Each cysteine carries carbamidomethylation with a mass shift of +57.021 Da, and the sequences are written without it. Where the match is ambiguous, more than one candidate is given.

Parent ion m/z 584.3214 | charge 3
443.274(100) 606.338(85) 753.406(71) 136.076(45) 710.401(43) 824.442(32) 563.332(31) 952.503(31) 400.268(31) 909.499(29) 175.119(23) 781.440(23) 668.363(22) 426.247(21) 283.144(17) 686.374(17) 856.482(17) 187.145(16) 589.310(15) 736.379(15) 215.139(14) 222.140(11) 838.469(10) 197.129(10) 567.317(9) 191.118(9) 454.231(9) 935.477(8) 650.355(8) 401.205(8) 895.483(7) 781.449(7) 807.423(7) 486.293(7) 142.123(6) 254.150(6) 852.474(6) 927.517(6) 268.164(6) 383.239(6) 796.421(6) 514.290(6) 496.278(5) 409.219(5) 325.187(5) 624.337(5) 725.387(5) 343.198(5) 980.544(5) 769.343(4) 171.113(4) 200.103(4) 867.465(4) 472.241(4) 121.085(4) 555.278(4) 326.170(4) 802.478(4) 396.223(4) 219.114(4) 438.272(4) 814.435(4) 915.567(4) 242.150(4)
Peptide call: LTEGIATLGAAFYPK[Carbamyl]R (confidence 90%)
Calculated mass: 1749.9414 Da
Error: +0.6 ppm
Intensity explained: 73%
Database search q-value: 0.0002
Order not fixed by the main ion series: L1-T2, E3-G4, A6-T7, P14-K15
Peak labels:
136.076  imm Y
171.113  GI internal
175.119  y1
187.145  a2
191.118  AF-28 internal
197.129  b2-18
200.103  GAA internal
215.139  b2
219.114  AF internal
222.140  y3^2+
242.150  GIA internal
326.170  b3-18
343.198  GIAT internal
401.205  b4
426.247  y3-17
443.274  y3
486.293  a5
496.278  b5-18
514.290  b5
567.317  b6-18
589.310  y4-17
606.338  y4
668.363  b7-18
686.374  b7
736.379  y5-17
753.406  y5
781.449  b8-18
807.423  y6-17
824.442  y6
838.469  b9-18
856.482  b9
895.483  y7
909.499  b10-18
927.517  b10
935.477  y8-17
952.503  y8
980.544  b11-18

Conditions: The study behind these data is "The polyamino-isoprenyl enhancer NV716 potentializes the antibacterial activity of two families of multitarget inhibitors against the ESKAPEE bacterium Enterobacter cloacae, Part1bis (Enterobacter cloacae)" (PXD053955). Organism: Enterobacter cloacae. Sample details: strain: ATCC 23355; material: cell lysate; extract: streptavidin enrichment of click-labelled proteins. The proteins underwent trypsin digestion. The mass spectrometer used for acquisition was Q Exactive Plus. Multiply charged fragments may be listed at their singly charged m/z, since the data were charge-deconvoluted.